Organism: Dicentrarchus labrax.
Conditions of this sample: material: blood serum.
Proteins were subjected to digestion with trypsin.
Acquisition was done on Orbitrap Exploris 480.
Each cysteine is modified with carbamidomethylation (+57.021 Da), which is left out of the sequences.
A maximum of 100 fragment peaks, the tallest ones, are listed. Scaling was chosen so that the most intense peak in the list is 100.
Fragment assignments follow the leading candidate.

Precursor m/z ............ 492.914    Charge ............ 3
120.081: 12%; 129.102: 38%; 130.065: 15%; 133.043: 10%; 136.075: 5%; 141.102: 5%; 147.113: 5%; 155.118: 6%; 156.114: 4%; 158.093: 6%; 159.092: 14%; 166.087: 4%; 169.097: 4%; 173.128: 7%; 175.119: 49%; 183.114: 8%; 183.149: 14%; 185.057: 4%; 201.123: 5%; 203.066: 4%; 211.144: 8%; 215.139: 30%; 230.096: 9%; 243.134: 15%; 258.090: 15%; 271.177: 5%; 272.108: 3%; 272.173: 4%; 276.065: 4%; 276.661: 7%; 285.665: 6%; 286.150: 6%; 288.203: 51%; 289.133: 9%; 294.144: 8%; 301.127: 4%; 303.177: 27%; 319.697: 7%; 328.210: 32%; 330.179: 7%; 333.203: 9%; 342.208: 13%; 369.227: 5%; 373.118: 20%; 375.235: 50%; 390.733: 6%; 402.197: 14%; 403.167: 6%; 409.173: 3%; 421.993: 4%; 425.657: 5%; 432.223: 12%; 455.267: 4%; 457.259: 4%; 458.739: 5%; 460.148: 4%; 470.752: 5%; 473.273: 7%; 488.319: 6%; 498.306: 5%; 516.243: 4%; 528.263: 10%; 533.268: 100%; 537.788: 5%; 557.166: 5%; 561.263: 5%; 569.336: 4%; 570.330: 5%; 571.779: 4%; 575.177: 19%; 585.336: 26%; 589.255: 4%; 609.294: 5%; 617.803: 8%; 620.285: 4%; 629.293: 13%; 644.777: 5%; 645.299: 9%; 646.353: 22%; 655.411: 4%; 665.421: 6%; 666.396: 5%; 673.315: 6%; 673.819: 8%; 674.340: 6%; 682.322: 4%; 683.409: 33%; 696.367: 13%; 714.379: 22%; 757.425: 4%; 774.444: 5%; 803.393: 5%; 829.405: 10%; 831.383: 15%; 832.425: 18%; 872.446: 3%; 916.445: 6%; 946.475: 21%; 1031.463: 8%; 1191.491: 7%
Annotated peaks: y1 = 175.119 | y2 = 303.177 | y3 = 432.223 | y4 = 533.268 | y5 = 646.353 | y6 = 832.425 | y7 = 946.475 | y8²⁺ = 537.788 | y9²⁺ = 617.803 | y10²⁺ = 682.322 | b2 = 243.134 | b3 = 403.167 | b5 = 645.299 | b6 = 831.383 | y1-NH3 = 158.093 | y2-NH3 = 286.150 | y4-NH3 = 516.243 | y9-NH3²⁺ = 609.294 | y10-H2O²⁺ = 673.315 | a2 = 215.139 | int. CKNW = 589.255 | imm. C(cam) = 133.043 | imm. W = 159.092 | y10-H2O²⁺ isotope = 673.819
Sequences that fit: {"LECKNWITEQR": "99%"}
Cleavages seen: 10 of 10; Precursor neutral mass: 1475.720 Da